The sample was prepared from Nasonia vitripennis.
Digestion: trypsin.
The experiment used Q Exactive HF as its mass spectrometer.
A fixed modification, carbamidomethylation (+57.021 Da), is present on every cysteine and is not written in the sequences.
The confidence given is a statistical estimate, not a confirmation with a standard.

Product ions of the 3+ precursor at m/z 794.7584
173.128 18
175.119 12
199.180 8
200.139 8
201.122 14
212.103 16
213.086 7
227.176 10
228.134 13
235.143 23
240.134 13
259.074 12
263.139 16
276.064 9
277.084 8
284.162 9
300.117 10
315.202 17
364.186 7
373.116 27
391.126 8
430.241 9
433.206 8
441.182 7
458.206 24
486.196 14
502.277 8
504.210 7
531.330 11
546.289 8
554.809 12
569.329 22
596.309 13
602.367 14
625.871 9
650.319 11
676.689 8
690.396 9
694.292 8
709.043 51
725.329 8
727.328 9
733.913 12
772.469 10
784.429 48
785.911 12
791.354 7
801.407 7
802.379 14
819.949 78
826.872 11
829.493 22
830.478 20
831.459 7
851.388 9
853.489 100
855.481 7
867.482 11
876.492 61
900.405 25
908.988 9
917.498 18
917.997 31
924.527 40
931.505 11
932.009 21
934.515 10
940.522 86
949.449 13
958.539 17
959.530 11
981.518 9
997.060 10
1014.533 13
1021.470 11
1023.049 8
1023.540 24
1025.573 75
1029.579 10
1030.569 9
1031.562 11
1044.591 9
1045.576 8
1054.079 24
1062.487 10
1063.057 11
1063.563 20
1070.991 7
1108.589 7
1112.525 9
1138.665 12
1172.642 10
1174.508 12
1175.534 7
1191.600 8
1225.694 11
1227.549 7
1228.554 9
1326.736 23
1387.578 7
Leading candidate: EKPPAFVATLHPM(+15.99)TVVEGFPAK [uncertain, 60%] or anything else [uncertain, 40%]
Precursor neutral mass: 2381.253 Da
Peak annotations: 709.04 -> y20^3 | 1063.56 -> y20^2 13C | 315.20 -> y3 | 201.12 -> y2-NH3 | 1014.53 -> y19^2 | 240.13 -> b2-H2O | 596.31 -> y11^2 | 1063.06 -> y20^2 | 200.14 -> y2-H2O | 1191.60 -> y11 | 676.69 -> y19^3
Likely also present: YVTSLTAPINVGPTR (2+, m/z 794.94): 175.12 -> y1 | 263.14 -> b2 | 364.19 -> b3 | 430.24 -> y4 | 853.49 -> y8 | 924.53 -> y9 | 1025.57 -> y10 | 1225.69 -> y12 | 1326.74 -> y13